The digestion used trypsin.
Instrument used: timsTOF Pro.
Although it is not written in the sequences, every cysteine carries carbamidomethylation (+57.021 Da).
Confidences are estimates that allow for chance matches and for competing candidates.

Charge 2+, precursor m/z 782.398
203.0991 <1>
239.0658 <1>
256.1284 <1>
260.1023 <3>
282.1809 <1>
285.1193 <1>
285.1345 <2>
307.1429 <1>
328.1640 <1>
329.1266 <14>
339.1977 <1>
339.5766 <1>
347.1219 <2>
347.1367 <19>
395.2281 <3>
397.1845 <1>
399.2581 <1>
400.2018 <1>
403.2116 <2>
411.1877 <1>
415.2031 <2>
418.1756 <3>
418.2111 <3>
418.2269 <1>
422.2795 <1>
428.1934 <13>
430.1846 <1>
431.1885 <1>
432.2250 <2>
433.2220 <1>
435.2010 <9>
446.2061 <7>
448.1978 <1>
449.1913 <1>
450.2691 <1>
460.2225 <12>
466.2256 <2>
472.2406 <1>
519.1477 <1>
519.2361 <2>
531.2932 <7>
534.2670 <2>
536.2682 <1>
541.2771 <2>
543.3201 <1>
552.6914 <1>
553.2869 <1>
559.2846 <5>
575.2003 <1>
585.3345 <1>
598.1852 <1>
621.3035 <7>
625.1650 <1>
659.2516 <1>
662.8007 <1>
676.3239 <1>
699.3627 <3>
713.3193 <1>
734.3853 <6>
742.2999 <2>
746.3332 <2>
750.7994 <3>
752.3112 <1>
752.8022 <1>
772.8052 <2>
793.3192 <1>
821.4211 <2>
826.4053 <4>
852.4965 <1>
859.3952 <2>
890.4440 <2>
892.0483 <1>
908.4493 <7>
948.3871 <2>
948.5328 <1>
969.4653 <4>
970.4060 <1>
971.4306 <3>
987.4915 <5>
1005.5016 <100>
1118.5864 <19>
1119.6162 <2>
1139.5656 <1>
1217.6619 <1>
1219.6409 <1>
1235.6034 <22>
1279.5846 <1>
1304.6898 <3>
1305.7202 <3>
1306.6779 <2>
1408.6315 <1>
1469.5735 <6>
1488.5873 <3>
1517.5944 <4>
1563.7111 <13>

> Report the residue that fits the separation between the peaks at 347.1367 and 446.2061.
With a residue mass of 99.0684, valine (V) matches the gap of 99.0694.

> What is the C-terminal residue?
Lysine (K).

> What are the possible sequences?
VCSVLPSSLSVQCK (99%)

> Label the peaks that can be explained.
260.1023	b(2)
307.1429	y(2)
329.1266	b(3)-H2O
347.1367	b(3)
418.1756	y(3)-NH3
418.2111	a(4)
428.1934	b(4)-H2O
435.2010	y(3)
446.2061	b(4)
460.2225	internal-CSVL
472.2406	internal-PSSLS
531.2932	a(5)
534.2670	y(4)
541.2771	b(5)-H2O
559.2846	b(5)
621.3035	y(5)
734.3853	y(6)
821.4211	y(7)
890.4440	y(8)-H2O
908.4493	y(8)
987.4915	y(9)-H2O
1005.5016	y(9)
1118.5864	y(10)
1217.6619	y(11)
1304.6898	y(12)

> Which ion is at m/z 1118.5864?
What appears at m/z 1118.5864 is y(10), namely the last 10 residues (LPSSLSVQCK), charge 1+.

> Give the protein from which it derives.
Prosaposin isoform X1 (LOC106589952, A0A1S3Q7D0, Salmo salar), residues 357 to 370; it is shared, with other genes numbering 3.